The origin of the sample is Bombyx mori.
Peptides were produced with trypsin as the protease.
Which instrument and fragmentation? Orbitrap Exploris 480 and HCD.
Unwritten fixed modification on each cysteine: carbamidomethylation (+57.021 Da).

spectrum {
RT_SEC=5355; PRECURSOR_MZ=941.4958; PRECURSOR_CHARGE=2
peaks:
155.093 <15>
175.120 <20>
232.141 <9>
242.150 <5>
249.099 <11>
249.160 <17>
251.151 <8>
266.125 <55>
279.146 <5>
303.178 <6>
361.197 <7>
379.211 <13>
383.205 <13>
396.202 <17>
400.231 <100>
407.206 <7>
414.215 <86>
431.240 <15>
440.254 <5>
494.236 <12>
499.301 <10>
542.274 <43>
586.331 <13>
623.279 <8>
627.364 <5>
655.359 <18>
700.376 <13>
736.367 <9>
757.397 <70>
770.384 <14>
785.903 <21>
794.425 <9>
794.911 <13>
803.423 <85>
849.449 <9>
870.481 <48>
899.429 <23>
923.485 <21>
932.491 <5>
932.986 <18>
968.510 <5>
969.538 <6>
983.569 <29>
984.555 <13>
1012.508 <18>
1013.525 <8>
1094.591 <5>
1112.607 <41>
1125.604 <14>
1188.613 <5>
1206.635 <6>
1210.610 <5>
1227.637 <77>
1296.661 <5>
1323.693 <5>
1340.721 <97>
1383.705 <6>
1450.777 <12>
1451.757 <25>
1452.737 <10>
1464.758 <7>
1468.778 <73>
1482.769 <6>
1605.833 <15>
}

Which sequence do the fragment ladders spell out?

The precursor ion at m/z 941.4958 carries charge 2+, so its neutral mass is 1880.977 Da.

y series, reading in from the C-terminus, initial value water plus a proton (19.018):
y1 175.120: +156.102 = R
y2 232.141: +57.021 = G
y3 303.178: +71.037 = A
y4 400.231: +97.053 = P
y5 499.301: +99.070 = V
y6 586.331: +87.030 = S
y7 700.376: +114.045 = N
y8 757.397: +57.021 = G
y9 870.481: +113.084 = L/I
y10 983.569: +113.088 = L/I
y11 1112.607: +129.038 = E
y12 1227.637: +115.030 = D
y13 1340.721: +113.084 = L/I
y14 1468.778: +128.057 = Q
y15 1605.833: +137.055 = H
Gap from the last y ion to MH+: 276.15 = a gap, perhaps L/I + Y

b series, N-terminal residue first, counted from a proton (1.007):
b ion 414.215: +413.208 = an open gap
b ion 542.274: +128.059 = Q
b ion 655.359: +113.085 = L/I
b ion 770.384: +115.025 = D
b ion 899.429: +129.045 = E
b ion 1012.508: +113.079 = L/I
b ion 1125.604: +113.096 = L/I
b ion 1296.661: +171.057 = a gap, perhaps G + N
b ion 1383.705: +87.044 = S
b ion 1482.769: +99.064 = V

The steps fix <gap 276.15>HQLDELLGNSVPAGR, where a mass stands for residues that they leave open. L = Leu or Ile.

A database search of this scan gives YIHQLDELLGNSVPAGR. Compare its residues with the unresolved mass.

YI accounts for the 276.15 gap (calc. 276.147).
The peptide's calculated mass is 1880.974 Da.

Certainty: firm, 99%
Fragment annotation: 175.120 y1; 232.141 y2; 303.178 y3; 400.231 y4; 499.301 y5; 586.331 y6; 700.376 y7; 757.397 y8; 870.481 y9; 983.569 y10; 1112.607 y11; 1227.637 y12; 1340.721 y13; 1468.778 y14; 1605.833 y15; 803.423 y15++; 414.215 b3; 542.274 b4; 655.359 b5; 770.384 b6; 899.429 b7; 1012.508 b8; 1125.604 b9; 1296.661 b11; 1383.705 b12; 1482.769 b13; 383.205 y4-NH3; 1094.591 y11-H2O; 1210.610 y12-NH3; 1323.693 y13-NH3; 1450.777 y14-H2O; 1451.757 y14-NH3; 794.425 y15-H2O++; 794.911 y15-NH3++; 396.202 b3-H2O; 1464.758 b13-H2O; 249.160 a2; 627.364 a5; 932.491 precursor-H2O++; 932.986 precursor-NH3++; 242.150 internal QL; 251.151 internal IH; 266.125 internal HQ; 379.211 internal IHQ; 494.236 internal HQLD